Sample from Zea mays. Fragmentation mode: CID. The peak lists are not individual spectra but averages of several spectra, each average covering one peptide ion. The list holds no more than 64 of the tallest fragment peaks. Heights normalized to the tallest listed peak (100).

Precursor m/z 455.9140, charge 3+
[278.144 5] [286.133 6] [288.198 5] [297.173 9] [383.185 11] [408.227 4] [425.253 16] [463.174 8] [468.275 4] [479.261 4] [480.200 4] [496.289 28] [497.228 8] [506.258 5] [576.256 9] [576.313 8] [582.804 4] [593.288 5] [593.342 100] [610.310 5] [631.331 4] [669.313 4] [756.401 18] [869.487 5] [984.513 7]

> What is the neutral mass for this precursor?
First m/z − 1.00728, then × 3: 1364.720 Da.

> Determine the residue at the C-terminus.
Arginine, R.

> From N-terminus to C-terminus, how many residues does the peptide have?
Residues: 12.

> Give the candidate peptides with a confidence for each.
NPGLDLYPAHLR
Posterior probability: 99%

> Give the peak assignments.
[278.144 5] [none] [286.133 6] [int. GLD] [288.198 5] [y2] [297.173 9] [y5^2] [383.185 11] [int. PGLD] [408.227 4] [y3-17] [425.253 16] [y3] [463.174 8] [none] [468.275 4] [none] [479.261 4] [y4-17] [480.200 4] [b5-17] [496.289 28] [y4] [497.228 8] [b5] [506.258 5] [none] [576.256 9] [none] [576.313 8] [y5-17] [582.804 4] [none] [593.288 5] [b6-17] [593.342 100] [y5] [610.310 5] [b6] [631.331 4] [none] [669.313 4] [none] [756.401 18] [y6] [869.487 5] [y7] [984.513 7] [y8]

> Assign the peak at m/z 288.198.
The peak at m/z 288.198 is y2: the last 2 residues (LR), charge 1+.